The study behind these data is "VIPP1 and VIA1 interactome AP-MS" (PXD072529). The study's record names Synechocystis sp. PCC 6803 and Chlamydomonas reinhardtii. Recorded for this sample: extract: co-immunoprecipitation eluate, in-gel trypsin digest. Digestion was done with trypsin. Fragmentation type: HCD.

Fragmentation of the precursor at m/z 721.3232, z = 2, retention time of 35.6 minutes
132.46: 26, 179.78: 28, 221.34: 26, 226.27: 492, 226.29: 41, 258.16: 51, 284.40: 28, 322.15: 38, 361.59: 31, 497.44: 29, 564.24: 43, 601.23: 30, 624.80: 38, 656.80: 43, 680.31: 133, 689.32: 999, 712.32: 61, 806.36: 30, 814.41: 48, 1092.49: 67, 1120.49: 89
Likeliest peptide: ERYDEIANEM(+15.99)R
ID confidence: probable
Elemental formula: C58H92N18O23S | Monoisotopic mass: 1440.6303 Da | Matched intensity: 60% | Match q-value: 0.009 | Neutral mass: 1440.632 Da | Order not fixed by the main ion series: R2-D4, E5-E9, M10-R11
Annotation: 322.15 is y2; 656.80 is y10++; 564.24 is b4; 1120.49 is b9; 624.80 is y10-CH4SO++; 258.16 is a2; 1092.49 is a9; 689.32 is prec-CH4SO++; 712.32 is prec-H2O++